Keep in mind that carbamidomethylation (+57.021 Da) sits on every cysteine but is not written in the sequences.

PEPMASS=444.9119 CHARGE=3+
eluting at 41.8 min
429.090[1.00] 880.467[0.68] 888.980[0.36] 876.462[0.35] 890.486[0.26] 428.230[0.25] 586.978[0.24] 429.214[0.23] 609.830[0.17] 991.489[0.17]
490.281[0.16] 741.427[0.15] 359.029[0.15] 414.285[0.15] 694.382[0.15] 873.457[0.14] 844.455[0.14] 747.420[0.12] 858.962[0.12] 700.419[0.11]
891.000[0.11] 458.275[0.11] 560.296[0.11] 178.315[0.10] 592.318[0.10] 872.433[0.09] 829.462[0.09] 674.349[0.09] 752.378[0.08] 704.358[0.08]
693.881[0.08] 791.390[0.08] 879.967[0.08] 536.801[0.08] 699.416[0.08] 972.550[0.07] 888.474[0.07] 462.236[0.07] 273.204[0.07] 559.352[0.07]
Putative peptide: ACIKLGSEDKVL, 0.99
Modifications: only the fixed ones | Elemental formula: C57H101N15O19S | Precursor error: +1.5 ppm | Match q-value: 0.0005 | Neutral mass: 1331.714 Da | Order taken from the database: A1-I3, L5-G6
Ions assigned: z4 = 458.275; c4 = 490.281; c10²⁺ = 560.296; c11²⁺ = 609.830; z6 = 674.349; c7 = 747.420; z8 = 844.455; c8 = 876.462; z9 = 972.550; c9 = 991.489

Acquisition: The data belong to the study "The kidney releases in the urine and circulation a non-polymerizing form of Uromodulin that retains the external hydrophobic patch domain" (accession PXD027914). The sample originates from Homo sapiens. The sample: method: Orbitrap Fusion Lumos, chymotrypsin digest, EThcD. Proteolytic enzyme: chymotrypsin. These are EThcD spectra.